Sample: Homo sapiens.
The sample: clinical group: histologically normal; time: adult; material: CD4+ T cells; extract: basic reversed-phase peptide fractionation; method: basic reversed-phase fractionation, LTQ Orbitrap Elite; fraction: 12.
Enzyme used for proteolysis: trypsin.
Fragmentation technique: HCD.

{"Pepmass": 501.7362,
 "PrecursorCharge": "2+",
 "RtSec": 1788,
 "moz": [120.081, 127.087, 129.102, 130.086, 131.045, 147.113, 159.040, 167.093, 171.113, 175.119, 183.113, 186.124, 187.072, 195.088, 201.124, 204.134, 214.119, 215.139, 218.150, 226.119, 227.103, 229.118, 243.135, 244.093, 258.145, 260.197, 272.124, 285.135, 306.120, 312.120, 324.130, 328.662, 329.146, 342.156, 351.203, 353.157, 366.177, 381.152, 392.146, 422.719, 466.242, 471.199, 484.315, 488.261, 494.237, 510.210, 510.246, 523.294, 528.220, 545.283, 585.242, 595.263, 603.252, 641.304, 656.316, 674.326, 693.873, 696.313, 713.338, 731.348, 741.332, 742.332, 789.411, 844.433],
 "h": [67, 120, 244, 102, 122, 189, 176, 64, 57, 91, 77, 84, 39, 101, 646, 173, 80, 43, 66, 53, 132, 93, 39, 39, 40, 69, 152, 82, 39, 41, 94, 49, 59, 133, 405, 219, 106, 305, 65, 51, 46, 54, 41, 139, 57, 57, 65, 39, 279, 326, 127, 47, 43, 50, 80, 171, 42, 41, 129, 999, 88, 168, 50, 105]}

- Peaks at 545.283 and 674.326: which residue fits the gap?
  Subtraction gives 129.043, which matches the residue mass of glutamate (E) (129.043).

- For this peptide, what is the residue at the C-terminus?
  It is lysine (K).

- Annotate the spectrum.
  y1 147.11, y2 204.13, y3 351.20, y4 488.26, y5 545.28, y6 674.33, y7 731.35, y7^2 366.18, y8 844.43, y8^2 422.72, b1 159.04, b2 272.12, b3 329.15, y1-H2O 129.10, y1-NH3 130.09, y2-H2O 186.12, y6-H2O 656.32, y6-H2O^2 328.66, y7-H2O 713.34, a1 131.05, int(GH-CO) 167.09, int(LG) 171.11, int(GE) 187.07, int(GH) 195.09, int(GEG) 244.09, int(HF) 285.14, int(EGH-H2O) 306.12, int(EGH) 324.13, int(GHF) 342.16, int(GEGH) 381.15, int(EGHF) 471.20, immonium F 120.08

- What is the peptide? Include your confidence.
    [+43.0058]-DLGEGHFGK (0.99)

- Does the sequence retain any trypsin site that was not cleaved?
  None.

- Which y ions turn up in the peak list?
  y1, y2, y3, y4, y5, y6, y7 and y8.

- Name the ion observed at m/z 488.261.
  The peak at m/z 488.261 comes from y4, that is, the last 4 residues (HFGK), charge 1+.